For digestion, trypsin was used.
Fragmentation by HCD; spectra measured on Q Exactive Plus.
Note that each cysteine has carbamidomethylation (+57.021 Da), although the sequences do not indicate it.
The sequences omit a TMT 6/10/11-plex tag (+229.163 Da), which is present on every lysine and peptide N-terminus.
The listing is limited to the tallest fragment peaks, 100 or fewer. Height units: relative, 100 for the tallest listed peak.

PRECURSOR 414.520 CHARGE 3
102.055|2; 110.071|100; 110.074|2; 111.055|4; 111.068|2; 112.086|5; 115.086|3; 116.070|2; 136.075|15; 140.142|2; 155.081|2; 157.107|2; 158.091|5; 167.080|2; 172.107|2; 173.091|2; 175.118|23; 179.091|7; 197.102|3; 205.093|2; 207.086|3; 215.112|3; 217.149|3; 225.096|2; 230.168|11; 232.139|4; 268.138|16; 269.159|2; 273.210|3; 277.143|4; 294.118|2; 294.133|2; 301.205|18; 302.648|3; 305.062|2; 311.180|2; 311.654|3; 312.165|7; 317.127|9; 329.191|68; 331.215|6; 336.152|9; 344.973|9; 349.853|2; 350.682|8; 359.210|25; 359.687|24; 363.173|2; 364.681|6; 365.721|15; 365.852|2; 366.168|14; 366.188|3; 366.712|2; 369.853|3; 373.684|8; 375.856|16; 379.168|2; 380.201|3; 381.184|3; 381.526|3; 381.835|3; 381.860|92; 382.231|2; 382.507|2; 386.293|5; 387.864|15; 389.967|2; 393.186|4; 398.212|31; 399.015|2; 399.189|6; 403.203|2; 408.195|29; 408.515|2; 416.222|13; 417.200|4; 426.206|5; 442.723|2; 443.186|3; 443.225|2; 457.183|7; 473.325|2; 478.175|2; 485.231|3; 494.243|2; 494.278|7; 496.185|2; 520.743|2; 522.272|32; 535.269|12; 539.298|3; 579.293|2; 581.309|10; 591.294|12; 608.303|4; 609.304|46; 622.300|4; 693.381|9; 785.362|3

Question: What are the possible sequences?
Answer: EYSHS(+79.97)PGR
Est. probability: 0.99
Next best: -

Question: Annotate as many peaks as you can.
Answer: 175.12 y1+; 232.14 y2+; 329.19 y3+; 496.19 y4+; 317.13 y5++; 359.21 b1+; 522.27 b2+; 609.30 b3+; 373.68 b4++; 457.18 b5++; 157.11 y1-H2O+; 158.09 y1-NH3+; 215.11 y2-NH3+; 311.18 y3-H2O+; 312.17 y3-NH3+; 398.21 y4-H3PO4+; 478.18 y4-H2O+; 535.27 y5-H3PO4+; 268.14 y5-H3PO4++; 622.30 y6-H3PO4+; 311.65 y6-H3PO4++; 785.36 y7-H3PO4+; 393.19 y7-H3PO4++; 591.29 b3-H2O+; 364.68 b4-H2O++; 408.20 b5-H3PO4++; 485.23 b7-H3PO4++; 331.22 a1+; 494.28 a2+; 581.31 a3+; 381.86 precursor-H3PO4+++; 408.52 precursor-H2O+++; 155.08 internal PG; 197.10 internal SH-CO; 207.09 internal SH-H2O; 225.10 internal SH; 305.06 internal HS(+79.97); 102.06 immonium E; 110.07 immonium H; 112.09 immonium R-NH3; 136.08 immonium Y; 230.17 cleaved tag

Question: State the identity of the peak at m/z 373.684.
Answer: At m/z 373.684 the ion is b4++, which denotes the first 4 residues (EYSH), charge 2+.

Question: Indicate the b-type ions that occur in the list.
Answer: b1, b2, b3, b4 and b5.

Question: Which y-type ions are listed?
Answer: y1, y2, y3, y4 and y5.

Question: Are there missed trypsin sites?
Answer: It has none.